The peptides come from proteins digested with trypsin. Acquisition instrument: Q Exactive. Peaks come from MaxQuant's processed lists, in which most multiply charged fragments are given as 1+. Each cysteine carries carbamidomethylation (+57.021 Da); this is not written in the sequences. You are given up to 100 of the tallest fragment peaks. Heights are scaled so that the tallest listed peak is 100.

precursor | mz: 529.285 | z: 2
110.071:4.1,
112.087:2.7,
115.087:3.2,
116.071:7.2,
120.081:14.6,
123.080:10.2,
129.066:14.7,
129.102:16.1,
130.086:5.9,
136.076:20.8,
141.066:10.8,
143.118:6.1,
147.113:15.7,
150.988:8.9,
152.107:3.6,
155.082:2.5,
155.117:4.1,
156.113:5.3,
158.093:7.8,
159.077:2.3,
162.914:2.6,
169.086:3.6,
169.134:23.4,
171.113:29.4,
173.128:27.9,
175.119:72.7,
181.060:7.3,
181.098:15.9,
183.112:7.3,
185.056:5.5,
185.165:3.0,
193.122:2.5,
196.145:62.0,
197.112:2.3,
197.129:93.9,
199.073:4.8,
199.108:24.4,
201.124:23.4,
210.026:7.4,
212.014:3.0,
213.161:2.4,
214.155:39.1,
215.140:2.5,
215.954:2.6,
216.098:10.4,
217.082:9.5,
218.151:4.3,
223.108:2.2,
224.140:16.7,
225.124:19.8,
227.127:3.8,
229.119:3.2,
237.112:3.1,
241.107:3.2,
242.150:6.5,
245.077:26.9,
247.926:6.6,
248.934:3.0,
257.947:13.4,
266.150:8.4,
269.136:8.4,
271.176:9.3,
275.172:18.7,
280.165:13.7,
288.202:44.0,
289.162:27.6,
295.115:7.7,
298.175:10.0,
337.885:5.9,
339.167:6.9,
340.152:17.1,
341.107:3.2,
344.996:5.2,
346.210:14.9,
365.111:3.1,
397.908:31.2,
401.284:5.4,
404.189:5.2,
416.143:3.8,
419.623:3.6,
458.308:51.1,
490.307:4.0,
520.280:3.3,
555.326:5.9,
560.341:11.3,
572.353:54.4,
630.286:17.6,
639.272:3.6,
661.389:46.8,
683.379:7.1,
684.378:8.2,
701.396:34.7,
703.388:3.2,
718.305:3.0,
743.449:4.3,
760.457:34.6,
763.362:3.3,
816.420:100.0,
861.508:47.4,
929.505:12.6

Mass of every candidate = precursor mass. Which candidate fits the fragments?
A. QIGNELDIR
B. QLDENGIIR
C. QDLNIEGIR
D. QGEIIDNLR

B - QLDENGIIR. The b and y ions that match come to 5 for A, 9 for B, 4 for C and 4 for D.

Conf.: high, 99%
Fragment assignments:
mz,ion
175.12,y1+
288.20,y2+
401.28,y3+
458.31,y4+
572.35,y5+
701.40,y6+
816.42,y7+
929.51,y8+
242.15,b2+
158.09,y1-NH3+
271.18,y2-NH3+
555.33,y5-NH3+
683.38,y6-H2O+
224.14,b2-H2O+
225.12,b2-NH3+
339.17,b3-H2O+
340.15,b3-NH3+
639.27,b6-H2O+
214.16,a2+
520.28,parent-H2O++
416.14,internal DENG
112.09,Imm-R-NH3